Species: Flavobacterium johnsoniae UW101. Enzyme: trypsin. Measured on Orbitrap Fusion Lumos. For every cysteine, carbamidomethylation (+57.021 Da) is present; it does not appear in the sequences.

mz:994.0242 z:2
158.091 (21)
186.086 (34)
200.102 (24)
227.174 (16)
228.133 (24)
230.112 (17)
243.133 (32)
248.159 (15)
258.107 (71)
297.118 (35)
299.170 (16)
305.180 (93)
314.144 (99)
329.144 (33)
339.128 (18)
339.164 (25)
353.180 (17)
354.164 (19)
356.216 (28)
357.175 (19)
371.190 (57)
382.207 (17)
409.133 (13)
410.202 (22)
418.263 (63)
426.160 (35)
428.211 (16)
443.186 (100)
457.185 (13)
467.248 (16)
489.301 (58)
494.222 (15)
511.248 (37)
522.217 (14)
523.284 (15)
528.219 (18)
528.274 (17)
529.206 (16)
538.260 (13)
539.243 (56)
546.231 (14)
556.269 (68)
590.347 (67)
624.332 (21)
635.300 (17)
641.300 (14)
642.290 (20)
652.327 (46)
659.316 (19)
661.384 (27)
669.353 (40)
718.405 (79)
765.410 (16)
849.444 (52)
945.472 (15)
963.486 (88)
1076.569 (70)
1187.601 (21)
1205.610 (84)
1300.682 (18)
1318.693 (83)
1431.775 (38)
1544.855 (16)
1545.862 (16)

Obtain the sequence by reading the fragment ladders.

The precursor at m/z 994.0242, charge 2+, has a neutral mass of 1986.034 Da.

The y series is read from the C-terminus and starts from water plus a proton (19.018):
y2 248.159: +229.141 = a gap, perhaps K + T
y3 305.180: +57.021 = G
y4 418.263: +113.083 = L/I
y5 489.301: +71.038 = A
y6 590.347: +101.046 = T
y7 661.384: +71.037 = A
y8 718.405: +57.021 = G
y9 849.444: +131.039 = M
y10 963.486: +114.042 = N
y11 1076.569: +113.083 = L/I
y12 1205.610: +129.041 = E
y13 1318.693: +113.083 = L/I
y14 1431.775: +113.082 = L/I
y15 1544.855: +113.080 = L/I
Last y ion to whole peptide (MH+): 442.19 = a stretch of undetermined residues

Series: b; read from: N-terminus; start: a proton (1.007):
b2 186.086: +185.079 = a gap, perhaps A + N, or G + Q
b3 314.144: +128.058 = Q
b4 443.186: +129.042 = E
b5 556.269: +113.083 = L/I
b6 669.353: +113.084 = L/I

That gives [185.079 Da]QELLLELNMGATALG[229.141 Da]; these steps do not settle the rest. L = Leu or Ile.

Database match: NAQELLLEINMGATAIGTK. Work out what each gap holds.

185.079 = NA (calculated 185.080)
229.141 = TK (calculated 229.143)
Its calculated mass is 1986.046 Da, and the precursor gives 1986.034.

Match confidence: almost certain
Explained peaks: 158.091: a2; 186.086: b2; 200.102: internal-AQ; 227.174: internal-LL; 228.133: internal-IN; 230.112: internal-GAT; 243.133: internal-EL; 248.159: y2; 258.107: internal-QE; 297.118: b3-NH3; 305.180: y3; 314.144: b3; 329.144: internal-AQE; 339.164: internal-EIN-H2O; 353.180: internal-QEL-H2O; 356.216: internal-ELL; 357.175: internal-EIN; 371.190: internal-QEL; 418.263: y4; 426.160: b4-NH3; 443.186: b4; 489.301: y5; 528.274: a5; 538.260: b5-H2O; 539.243: b5-NH3; 556.269: b5; 590.347: y6; 652.327: b6-NH3; 661.384: y7; 669.353: b6; 718.405: y8; 765.410: b7-NH3; 849.444: y9; 945.472: y10-H2O; 963.486: y10; 1076.569: y11; 1187.601: y12-H2O; 1205.610: y12; 1300.682: y13-H2O; 1318.693: y13; 1431.775: y14; 1544.855: y15; 1545.862: y15 isotope